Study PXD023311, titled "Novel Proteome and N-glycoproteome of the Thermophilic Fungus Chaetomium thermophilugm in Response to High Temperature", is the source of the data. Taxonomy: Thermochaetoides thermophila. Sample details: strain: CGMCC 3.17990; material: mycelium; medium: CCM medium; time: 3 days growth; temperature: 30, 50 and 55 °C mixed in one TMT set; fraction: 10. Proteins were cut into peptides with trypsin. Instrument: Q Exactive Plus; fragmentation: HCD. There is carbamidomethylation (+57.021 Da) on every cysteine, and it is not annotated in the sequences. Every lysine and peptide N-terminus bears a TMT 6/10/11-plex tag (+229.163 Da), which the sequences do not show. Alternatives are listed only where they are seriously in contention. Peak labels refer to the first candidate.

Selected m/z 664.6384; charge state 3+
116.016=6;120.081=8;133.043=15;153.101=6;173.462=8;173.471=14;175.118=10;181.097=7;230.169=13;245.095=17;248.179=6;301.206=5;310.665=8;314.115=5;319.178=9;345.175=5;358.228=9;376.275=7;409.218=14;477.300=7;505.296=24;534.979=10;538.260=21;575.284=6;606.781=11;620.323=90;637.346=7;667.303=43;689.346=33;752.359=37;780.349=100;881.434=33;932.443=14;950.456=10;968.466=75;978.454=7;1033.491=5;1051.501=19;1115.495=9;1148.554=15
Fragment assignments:
| m/z | ion |
|---|---|
| 175.118 | y1 |
| 409.218 | y3 |
| 538.260 | y4 |
| 667.303 | y5 |
| 881.434 | y7 |
| 968.466 | y8 |
| 1115.495 | y9 |
| 606.781 | y10++ |
| 301.206 | b1 |
| 358.228 | b2 |
| 505.296 | b3 |
| 620.323 | b4 |
| 780.349 | b5 |
| 950.456 | y8-H2O |
| 1051.501 | y9-CH4SO |
| 1148.554 | y10-CH4SO |
| 477.300 | a3 |
| 752.359 | a5 |
| 245.095 | int. PM[Oxidation] |
| 120.081 | F immonium |
| 133.043 | C(cam) immonium |
| 230.169 | intact tag |
First choice: AGFDCPM[Oxidation]STLEESFR
Confidence: 99%
PTMs: oxidation on M7
Chemical formula: C82[13C]4H131N20[15N]O29S2
Monoisotopic mass: 1990.8968 Da
Precursor mass error: -1.7 ppm
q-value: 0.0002
Protein's organism: Chaetomium thermophilum
Measured neutral mass: 1990.893 Da
Order taken from the database: T9-L10, S13-F14